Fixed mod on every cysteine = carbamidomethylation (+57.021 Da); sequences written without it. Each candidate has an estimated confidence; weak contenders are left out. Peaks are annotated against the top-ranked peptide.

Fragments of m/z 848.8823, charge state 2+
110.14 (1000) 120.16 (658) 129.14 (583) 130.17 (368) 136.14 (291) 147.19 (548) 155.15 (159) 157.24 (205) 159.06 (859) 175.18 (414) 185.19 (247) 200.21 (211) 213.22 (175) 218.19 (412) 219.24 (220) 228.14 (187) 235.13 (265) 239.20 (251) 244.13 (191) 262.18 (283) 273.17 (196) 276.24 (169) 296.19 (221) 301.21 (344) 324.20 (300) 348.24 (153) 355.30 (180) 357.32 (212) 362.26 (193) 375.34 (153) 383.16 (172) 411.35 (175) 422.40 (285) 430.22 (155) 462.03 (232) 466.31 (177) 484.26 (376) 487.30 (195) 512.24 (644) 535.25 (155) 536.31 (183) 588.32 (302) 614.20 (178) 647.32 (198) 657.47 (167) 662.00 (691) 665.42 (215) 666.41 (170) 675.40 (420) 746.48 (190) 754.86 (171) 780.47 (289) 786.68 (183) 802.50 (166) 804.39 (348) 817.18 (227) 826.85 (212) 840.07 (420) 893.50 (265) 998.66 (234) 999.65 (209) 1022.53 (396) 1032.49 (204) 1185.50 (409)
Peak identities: imm. H (110.14); imm. W (159.06); y11++ (662.00); imm. F (120.16); b4 (512.24); y1-H2O (129.14); y1 (147.19); b5 (675.40); p-H2O++ (840.07); y2 (218.19); y10 (1185.50); y9 (1022.53); a4 (484.26); b6 (804.39); imm. Y (136.14); y7 (780.47); y4 (422.40); y8 (893.50); y6 (665.42); y2-H2O (200.21); b8 (1032.49); a5 or y6-H2O (647.32); y5 (536.31); y12++ (754.86); b3 (375.34); y3-NH3 (348.24)
Peptide call: TSWHYELDENGFAK
Certainty: 0.99
Alternative assignments: none
Explained intensity: 56% | Backbone bonds with an ion: 11 of 13 | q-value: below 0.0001 | Residues the ladder does not order: T1-S2, G11-F12

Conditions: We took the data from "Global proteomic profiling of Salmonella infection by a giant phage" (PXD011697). The sample: organism: Salmonella enterica serovar Typhimurium; material: cells; medium: M9CA medium with glucose. The proteins were cleaved with trypsin. Measured on Orbitrap Fusion Lumos. Low-resolution MS/MS; allow 0.5 m/z on fragment masses.